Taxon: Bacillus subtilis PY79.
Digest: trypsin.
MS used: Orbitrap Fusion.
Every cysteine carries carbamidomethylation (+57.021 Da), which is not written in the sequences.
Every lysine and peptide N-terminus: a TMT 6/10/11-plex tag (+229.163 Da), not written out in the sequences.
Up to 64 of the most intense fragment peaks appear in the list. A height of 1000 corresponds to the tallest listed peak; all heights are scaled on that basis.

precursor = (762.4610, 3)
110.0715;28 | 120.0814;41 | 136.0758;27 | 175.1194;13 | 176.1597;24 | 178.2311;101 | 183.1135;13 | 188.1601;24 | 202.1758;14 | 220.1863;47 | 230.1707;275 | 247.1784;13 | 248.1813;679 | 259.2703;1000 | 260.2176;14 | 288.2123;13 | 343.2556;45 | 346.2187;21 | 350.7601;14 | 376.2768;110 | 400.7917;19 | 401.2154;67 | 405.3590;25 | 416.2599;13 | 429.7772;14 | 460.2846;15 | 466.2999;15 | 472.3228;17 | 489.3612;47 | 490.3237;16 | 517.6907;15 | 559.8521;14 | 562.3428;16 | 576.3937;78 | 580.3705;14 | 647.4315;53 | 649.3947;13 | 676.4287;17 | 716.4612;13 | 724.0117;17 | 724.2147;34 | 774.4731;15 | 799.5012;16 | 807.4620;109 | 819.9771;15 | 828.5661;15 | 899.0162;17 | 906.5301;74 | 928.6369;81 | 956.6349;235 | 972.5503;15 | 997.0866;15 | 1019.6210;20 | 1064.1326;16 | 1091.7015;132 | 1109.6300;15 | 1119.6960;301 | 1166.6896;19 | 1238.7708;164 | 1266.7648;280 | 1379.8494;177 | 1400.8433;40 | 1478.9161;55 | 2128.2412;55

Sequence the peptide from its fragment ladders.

The precursor m/z of 762.4610 at charge 3+ translates to a neutral mass of 2284.361 Da.

The y series goes from the C-terminus, and its starting value is water plus a proton (19.018):
y1 376.2768: +357.2590 = K(+229.16)
y2 489.3612: +113.0844 = L/I
y3 576.3937: +87.0325 = S
y4 647.4315: +71.0378 = A
y5 807.4620: +160.0305 = C(+57.02)
y6 906.5301: +99.0681 = V
y7 1019.6210: +113.0909 = L/I
y8 1166.6896: +147.0686 = F
Beyond the last y ion, up to the whole peptide (MH+): 1118.68 = a gap that this step does not resolve

b ladder as read from the N-terminus, with a proton (1.007) as the base:
b1 343.2556: +342.2483 = L/I with the terminal +229.16
b3 828.5661: +485.3105 = perhaps K(+229.16) + Q (order unknown)
b4 956.6349: +128.0688 = Q
b5 1119.6960: +163.0611 = Y
b6 1266.7648: +147.0688 = F
b7 1379.8494: +113.0846 = L/I
b8 1478.9161: +99.0667 = V

Result: L[gap 485.3105]QYFLVCASLK, incomplete where a mass is shown. L stands for leucine or isoleucine, which have the same mass.

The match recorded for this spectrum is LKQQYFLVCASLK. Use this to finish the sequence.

K[TMT6plex]Q weighs 485.316, for the gap of 485.3105.
The whole peptide comes to 2284.359 Da, against 2284.361 measured.

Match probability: 0.99
Ions assigned:
120.0814 imm. F
136.0758 imm. Y
230.1707 tag ion
343.2556 b1
350.7601 b2++
376.2768 y1
489.3612 y2
576.3937 y3
647.4315 y4
807.4620 y5
819.9771 b9++
828.5661 b3
899.0162 b11++
906.5301 y6
928.6369 a4
956.6349 b4
1019.6210 y7
1091.7015 a5
1119.6960 b5
1166.6896 y8
1238.7708 a6
1266.7648 b6
1379.8494 b7
1478.9161 b8